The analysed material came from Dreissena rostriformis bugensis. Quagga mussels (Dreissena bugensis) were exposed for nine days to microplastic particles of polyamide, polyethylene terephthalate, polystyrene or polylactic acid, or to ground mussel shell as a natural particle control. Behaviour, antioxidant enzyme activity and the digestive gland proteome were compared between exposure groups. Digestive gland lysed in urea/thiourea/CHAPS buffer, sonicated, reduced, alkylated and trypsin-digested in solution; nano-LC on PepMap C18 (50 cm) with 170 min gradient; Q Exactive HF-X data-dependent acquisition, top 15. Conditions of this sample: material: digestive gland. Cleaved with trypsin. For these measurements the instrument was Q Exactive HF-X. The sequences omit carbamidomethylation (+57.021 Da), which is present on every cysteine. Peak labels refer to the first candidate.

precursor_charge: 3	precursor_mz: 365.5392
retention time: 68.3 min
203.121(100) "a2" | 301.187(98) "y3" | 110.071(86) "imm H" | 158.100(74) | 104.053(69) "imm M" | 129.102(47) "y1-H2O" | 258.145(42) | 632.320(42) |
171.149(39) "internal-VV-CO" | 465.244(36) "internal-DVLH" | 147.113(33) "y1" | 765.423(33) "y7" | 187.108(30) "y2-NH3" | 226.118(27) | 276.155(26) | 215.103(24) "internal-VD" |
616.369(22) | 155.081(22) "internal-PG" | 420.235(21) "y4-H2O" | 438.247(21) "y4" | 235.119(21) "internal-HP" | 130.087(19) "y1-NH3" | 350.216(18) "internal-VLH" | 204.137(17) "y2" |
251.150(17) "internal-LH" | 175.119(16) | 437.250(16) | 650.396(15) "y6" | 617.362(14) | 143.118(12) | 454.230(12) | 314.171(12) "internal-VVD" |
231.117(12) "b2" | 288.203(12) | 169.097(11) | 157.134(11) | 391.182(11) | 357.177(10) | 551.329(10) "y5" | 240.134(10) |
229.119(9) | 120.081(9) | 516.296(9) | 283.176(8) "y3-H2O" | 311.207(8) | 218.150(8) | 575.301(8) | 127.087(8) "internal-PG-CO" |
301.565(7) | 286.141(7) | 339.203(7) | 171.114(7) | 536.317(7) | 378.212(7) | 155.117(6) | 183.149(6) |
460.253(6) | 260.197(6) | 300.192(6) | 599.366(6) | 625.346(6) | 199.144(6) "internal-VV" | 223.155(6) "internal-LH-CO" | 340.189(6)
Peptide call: MVVDVLHPGK (firm, 99%)
Modifications: none | Molecular formula: C49H83N13O13S | Calculated mass: 1093.5954 Da | Backbone bonds with an ion: 8 of 9 | Measured neutral mass: 1093.596 Da | Order not shown by the fragments: M1-V2